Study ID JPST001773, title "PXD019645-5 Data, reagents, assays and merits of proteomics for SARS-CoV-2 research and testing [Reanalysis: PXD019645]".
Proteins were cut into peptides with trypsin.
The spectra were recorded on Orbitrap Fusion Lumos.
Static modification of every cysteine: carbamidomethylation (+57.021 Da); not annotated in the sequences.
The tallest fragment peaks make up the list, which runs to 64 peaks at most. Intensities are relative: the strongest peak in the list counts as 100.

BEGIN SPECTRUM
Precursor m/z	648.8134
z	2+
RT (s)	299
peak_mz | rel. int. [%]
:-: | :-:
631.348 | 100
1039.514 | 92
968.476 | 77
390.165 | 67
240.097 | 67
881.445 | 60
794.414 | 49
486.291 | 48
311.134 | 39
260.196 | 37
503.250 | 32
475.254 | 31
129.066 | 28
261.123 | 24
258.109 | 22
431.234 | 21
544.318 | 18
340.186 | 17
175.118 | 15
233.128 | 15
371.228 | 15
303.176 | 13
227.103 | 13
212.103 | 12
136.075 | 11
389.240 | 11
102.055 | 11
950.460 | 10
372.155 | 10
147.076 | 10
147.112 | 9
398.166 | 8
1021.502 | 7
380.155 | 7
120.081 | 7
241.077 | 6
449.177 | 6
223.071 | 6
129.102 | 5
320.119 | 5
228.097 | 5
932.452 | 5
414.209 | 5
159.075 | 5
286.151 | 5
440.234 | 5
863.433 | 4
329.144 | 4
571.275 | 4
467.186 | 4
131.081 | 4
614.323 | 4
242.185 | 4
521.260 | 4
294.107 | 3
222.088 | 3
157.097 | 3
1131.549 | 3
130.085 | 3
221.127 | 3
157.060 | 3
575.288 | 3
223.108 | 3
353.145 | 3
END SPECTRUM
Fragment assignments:
mz,ion
102.06,a1
131.08,internal AS-CO
136.08,imm. Y
159.08,internal AS
175.12,y1
240.10,b2-H2O
258.11,b2
286.15,y2-NH3
303.18,y2
311.13,b3-H2O
329.14,b3
398.17,b4-H2O
414.21,y3-NH3
431.23,y3
544.32,y4
575.29,y10-H2O++
614.32,y5-NH3
631.35,y5
794.41,y6
863.43,y7-H2O
881.45,y7
950.46,y8-H2O
968.48,y8
1021.50,y9-H2O
1039.51,y9
Best candidate: EQASSYSLQQR (confident)
Calculated monoisotopic mass: 1295.6106 Da | Matched intensity: 58% | Backbone bonds with an ion: 9 of 10 | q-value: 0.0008 | Neutral mass: 1295.612 Da | Stretches of unproven order: E1-Q2